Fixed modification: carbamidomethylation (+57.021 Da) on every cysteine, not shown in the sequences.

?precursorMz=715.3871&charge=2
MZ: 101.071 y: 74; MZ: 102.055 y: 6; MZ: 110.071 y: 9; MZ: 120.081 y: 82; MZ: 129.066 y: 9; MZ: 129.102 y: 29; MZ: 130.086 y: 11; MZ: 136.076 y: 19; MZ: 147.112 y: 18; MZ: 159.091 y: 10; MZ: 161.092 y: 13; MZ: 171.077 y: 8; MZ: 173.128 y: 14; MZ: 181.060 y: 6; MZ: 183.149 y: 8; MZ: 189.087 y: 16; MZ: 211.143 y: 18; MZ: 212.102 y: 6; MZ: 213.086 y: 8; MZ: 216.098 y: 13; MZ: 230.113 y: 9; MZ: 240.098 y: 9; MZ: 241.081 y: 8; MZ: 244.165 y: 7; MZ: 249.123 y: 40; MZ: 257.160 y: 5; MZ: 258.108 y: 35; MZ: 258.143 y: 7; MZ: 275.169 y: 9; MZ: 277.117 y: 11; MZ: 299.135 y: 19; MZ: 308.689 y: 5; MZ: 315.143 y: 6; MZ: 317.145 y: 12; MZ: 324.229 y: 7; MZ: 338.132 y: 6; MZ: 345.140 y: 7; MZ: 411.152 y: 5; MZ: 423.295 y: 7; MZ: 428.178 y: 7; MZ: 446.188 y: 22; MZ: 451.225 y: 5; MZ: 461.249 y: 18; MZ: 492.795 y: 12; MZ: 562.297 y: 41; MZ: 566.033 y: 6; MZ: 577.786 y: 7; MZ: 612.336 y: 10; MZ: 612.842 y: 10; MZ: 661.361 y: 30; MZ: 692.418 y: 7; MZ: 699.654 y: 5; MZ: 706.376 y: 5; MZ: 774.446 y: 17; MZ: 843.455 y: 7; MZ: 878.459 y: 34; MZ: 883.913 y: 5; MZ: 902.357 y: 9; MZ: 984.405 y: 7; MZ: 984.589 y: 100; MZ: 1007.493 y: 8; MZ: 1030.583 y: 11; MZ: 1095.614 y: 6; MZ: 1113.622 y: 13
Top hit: TSQEPLIVTWQK
Certainty: high
Chemical formula: C65H104N16O20
Error: -1.1 ppm
Intensity explained: 65%
Cleavages seen: 9 of 11
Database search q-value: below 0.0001
Source protein: OX-2 membrane glycoprotein (Cd200, O54901)
Observed mass: 1428.760 Da
Residues the ladder does not order: T1-S2, P5-L6
Matched peaks: 984.589 is y8, 101.071 is Imm-Q, 562.297 is y4, 258.108 is QE internal, 661.361 is y5, 129.102 is y1-H2O, 446.188 is b4, 299.135 is b3-H2O, 461.249 is y3, 147.112 is y1, 211.143 is PL internal, 774.446 is y6, 189.087 is b2, 1113.622 is y9, 161.092 is a2, 216.098 is SQ internal, 492.795 is y8²⁺, 317.145 is b3, 130.086 is y1-NH3, 612.842 is y10-NH3²⁺, 159.091 is Imm-W, 612.336 is y10-H2O²⁺, 240.098 is QE-H2O internal, 230.113 is QE-CO internal, 275.169 is y2, 183.149 is PL-CO internal, 171.077 is b2-H2O, 258.143 is y2-NH3, 345.140 is SQE internal, 324.229 is PLI internal, 423.295 is PLIV internal, 428.178 is b4-H2O, 1095.614 is y9-H2O, 102.055 is Imm-E, 315.143 is WQ internal, 706.376 is p-H2O²⁺, 257.160 is y2-H2O

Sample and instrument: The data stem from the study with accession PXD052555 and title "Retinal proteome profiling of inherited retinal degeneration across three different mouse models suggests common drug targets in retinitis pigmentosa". The sample analysed here came from Mus musculus. The sample: material: retina; genotype: Pde6b rd10 homozygous; health: retinitis pigmentosa model; time: postnatal day 38; setting: dark rearing to postnatal day 28, then cyclic light rearing for 9 days; sex: male. The protein sample was treated with trypsin for digestion. The mass spectrometer used was Q Exactive, with HCD as the fragmentation method.